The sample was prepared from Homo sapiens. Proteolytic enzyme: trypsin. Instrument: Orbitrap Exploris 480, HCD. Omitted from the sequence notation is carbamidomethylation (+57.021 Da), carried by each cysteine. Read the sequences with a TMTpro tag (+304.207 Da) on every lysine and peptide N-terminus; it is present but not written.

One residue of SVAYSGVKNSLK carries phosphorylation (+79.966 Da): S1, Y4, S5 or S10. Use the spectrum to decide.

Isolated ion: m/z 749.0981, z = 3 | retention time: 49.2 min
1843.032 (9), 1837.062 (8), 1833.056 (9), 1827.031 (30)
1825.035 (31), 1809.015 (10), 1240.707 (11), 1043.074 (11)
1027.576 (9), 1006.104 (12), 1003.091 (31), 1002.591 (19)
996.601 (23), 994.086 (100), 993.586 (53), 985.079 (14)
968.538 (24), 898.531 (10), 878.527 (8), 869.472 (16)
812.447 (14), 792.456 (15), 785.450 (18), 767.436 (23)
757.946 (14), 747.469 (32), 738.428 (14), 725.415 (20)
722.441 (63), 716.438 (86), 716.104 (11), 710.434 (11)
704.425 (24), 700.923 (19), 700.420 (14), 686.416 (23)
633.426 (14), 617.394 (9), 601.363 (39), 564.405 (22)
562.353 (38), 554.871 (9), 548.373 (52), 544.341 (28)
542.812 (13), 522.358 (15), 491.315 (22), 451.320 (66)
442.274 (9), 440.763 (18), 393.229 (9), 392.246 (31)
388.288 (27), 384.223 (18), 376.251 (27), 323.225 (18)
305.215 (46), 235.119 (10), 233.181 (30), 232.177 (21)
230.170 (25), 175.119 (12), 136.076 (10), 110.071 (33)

The location is S10: SVAYSGVKNS(+79.97)LK. b8++ at 700.923, b5 at 812.447 and b7 at 968.538 can be matched with the modification on S10, but not with it on S5. S10 fits b8++ at 700.923, b4 at 725.415 and b7 at 968.538; the alternative, Y4, fails to. The ions b1 at 392.246, b3 at 562.353 and b7 at 968.538 fit S10 and not S1.

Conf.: firm
Fragment assignments: precursor-H3PO4+++ 716.438, y1 451.320, tag ion 305.215, b3 562.353, y4-H3PO4 747.469, b1 392.246, b3-H2O 544.341, b7 968.538, b2 491.315, y2 564.405, b4 725.415, b8++ 700.923, b6 869.472, b10-H3PO4++ 792.456, b5 812.447, b9++ 757.946, y3-H3PO4 633.426, immonium Y 136.076, y11-H3PO4++ 878.527